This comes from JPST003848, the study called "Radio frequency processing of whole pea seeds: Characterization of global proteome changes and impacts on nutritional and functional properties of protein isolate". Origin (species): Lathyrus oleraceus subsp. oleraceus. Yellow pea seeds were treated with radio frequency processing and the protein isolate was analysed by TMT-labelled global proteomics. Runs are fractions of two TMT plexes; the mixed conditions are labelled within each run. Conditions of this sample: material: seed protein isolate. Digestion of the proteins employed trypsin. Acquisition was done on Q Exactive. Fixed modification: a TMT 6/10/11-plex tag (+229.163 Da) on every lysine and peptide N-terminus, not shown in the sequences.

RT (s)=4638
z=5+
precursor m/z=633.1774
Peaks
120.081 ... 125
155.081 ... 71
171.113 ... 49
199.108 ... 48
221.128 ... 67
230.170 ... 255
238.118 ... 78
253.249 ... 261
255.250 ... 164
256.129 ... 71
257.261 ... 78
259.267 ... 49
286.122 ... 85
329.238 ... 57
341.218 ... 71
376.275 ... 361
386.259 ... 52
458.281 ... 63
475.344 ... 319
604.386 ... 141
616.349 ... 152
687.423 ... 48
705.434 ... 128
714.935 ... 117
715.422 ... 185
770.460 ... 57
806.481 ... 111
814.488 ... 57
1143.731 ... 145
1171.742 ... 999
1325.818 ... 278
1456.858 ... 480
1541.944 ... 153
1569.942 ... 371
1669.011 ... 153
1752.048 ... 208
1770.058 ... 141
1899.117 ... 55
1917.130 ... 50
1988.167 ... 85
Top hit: VETGVVKPGMLVTFAPTGLTTEVK
Match confidence: 99%
Lower-ranked matches: none
Mods: only the fixed ones
Formula: C136[13C]12H248N29[15N]3O40S
Calculated mass: 3160.8390 Da
Precursor error: +3.7 ppm
Explained intensity: 84%
Measured neutral mass: 3160.851 Da
Residues whose order the peaks leave open: T3-G4, P8-G9, P16-L19
Annotation:
m/z 376.275: y1
m/z 475.344: y2
m/z 604.386: y3
m/z 705.434: y4
m/z 806.481: y5
m/z 329.238: b1
m/z 458.281: b2
m/z 616.349: b4
m/z 715.422: b5
m/z 814.488: b6
m/z 1171.742: b7
m/z 1325.818: b9
m/z 1456.858: b10
m/z 1569.942: b11
m/z 1669.011: b12
m/z 1770.058: b13
m/z 1917.130: b14
m/z 1988.167: b15
m/z 687.423: y4-H2O
m/z 1752.048: b13-H2O
m/z 1899.117: b14-H2O
m/z 1541.944: a11
m/z 155.081: int(PG)
m/z 171.113: int(GL)
m/z 199.108: int(PT)
m/z 238.118: int(PTG-H2O)
m/z 256.129: int(PTG)
m/z 286.122: int(PGM)
m/z 120.081: imm. F
m/z 230.170: tag ion